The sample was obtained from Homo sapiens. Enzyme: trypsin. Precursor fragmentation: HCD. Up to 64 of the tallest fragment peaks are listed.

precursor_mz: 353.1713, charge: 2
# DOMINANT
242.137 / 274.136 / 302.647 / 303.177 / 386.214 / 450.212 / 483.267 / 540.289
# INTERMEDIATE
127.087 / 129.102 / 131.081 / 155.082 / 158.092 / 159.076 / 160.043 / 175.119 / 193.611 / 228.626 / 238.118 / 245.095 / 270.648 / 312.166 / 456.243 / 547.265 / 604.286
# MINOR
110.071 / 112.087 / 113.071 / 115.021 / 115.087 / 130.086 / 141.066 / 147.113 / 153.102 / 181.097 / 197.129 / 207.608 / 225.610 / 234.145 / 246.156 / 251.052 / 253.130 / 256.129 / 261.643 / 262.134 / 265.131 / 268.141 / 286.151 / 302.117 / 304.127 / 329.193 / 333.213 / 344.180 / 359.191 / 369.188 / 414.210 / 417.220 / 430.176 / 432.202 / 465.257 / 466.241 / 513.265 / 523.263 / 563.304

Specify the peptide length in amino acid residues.
The peptide is 7 residues long.

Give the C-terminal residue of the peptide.
Residue: arginine (R).

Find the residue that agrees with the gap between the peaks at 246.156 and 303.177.
Here the gap is 57.021, a match for glycine (G) with its residue mass of 57.021.

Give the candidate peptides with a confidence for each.
TGPM(ox)GAR
P(correct): 99%

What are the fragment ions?
immonium R-NH3 (112.087); internal GP-CO (127.087); a2 (131.081); b2-H2O (141.066); internal GP (155.082); y1-NH3 (158.092); b2 (159.076); y1 (175.119); y4-CH4SO²⁺ (193.611); y4²⁺ (225.610); b3-H2O (238.118); y5-CH4SO²⁺ (242.137); internal PM(ox) (245.095); y2 (246.156); b3 (256.129); y6-CH4SO²⁺ (270.648); y5²⁺ (274.136); y3-NH3 (286.151); internal GPM(ox) (302.117); y6²⁺ (302.647); y3 (303.177); y4-CH4SO (386.214); y4-H2O (432.202); y4 (450.212); y5-CH4SO (483.267); y6-CH4SO (540.289); y5 (547.265); y6 (604.286)